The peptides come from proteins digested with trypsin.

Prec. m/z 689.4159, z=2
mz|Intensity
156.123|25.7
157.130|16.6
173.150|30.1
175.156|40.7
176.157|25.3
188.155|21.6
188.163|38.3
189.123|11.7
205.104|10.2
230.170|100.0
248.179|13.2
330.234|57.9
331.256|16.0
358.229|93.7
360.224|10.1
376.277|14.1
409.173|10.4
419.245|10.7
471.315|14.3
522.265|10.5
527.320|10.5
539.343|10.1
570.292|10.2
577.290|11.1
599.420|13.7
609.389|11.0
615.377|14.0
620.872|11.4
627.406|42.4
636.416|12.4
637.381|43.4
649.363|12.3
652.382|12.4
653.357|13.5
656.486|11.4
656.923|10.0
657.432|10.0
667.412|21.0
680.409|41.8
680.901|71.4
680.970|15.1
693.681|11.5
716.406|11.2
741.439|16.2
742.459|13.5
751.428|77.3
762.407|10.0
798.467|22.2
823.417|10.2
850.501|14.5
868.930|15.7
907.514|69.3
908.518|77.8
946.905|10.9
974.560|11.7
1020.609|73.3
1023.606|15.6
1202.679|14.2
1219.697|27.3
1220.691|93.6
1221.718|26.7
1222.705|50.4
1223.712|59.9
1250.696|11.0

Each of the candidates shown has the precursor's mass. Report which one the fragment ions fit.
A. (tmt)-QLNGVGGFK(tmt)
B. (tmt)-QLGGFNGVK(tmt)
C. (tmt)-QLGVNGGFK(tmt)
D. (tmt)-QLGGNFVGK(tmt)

Answer: C
Matching b and y ions: 8 for A, 6 for B, 11 for C and 6 for D.

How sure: 99%
Matched peaks: intact tag at 230.170 | b(1) at 358.229 | y(7) 13C at 908.518 | y(5) at 751.428 | y(8) at 1020.609 | parent-NH3 2+ at 680.901 | y(7) at 907.514 | a(1) at 330.234 | y(4) at 637.381 | b(4) at 627.406 | parent-H2O 2+ at 680.409 | b(6) at 798.467 | b(5) at 741.439 | y(6) at 850.501 | b(2) at 471.315 | y(1) at 376.277 | b(4)-H2O at 609.389